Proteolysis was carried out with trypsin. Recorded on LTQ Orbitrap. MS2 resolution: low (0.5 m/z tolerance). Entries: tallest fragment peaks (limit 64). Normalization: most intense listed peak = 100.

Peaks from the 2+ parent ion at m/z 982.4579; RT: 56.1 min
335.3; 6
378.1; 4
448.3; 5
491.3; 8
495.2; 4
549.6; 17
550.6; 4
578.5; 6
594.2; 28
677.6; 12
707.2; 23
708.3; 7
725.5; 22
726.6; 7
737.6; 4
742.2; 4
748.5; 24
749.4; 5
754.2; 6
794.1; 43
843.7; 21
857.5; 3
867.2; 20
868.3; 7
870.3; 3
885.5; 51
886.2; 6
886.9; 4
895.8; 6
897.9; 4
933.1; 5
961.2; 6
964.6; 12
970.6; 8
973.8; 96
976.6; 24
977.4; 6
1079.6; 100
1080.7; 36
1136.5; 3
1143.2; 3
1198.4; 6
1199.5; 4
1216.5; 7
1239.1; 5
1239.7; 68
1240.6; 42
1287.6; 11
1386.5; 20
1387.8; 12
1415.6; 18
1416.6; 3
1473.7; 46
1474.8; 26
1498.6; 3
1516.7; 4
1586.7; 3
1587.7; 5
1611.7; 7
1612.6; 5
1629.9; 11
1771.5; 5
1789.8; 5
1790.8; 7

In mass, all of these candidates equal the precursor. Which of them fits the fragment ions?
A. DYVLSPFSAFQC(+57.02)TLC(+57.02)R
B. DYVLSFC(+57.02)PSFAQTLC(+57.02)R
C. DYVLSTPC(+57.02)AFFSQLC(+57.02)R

Option B, DYVLSFC(+57.02)PSFAQTLC(+57.02)R. Series b and y, matched ions: 16 for A, 25 for B and 14 for C.

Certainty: high, 99%
Fragment annotation: 335.3 = y2, 378.1 = b3, 448.3 = y3, 491.3 = b4, 549.6 = y4, 550.6 = y4 isotope, 578.5 = b5, 677.6 = y5, 707.2 = b6-H2O, 708.3 = b6-H2O isotope, 725.5 = b6, 726.6 = b6 isotope, 737.6 = y12²⁺, 748.5 = y6, 749.4 = y6 isotope, 794.1 = y13²⁺, 843.7 = y14²⁺, 857.5 = a7, 867.2 = b7-H2O, 868.3 = b7-H2O isotope, 885.5 = b7, 964.6 = b8-H2O or y8-H2O, 973.8 = precursor-H2O²⁺, 1079.6 = y9, 1080.7 = y9 isotope, 1216.5 = b10, 1239.7 = y10, 1240.6 = y10 isotope, 1287.6 = b11, 1386.5 = y11, 1387.8 = a12, 1415.6 = b12, 1416.6 = b12 isotope, 1473.7 = y12, 1474.8 = y12 isotope, 1498.6 = b13-H2O, 1516.7 = b13, 1586.7 = y13, 1611.7 = b14-H2O, 1612.6 = b14-H2O isotope, 1629.9 = b14, 1789.8 = b15, 1790.8 = b15 isotope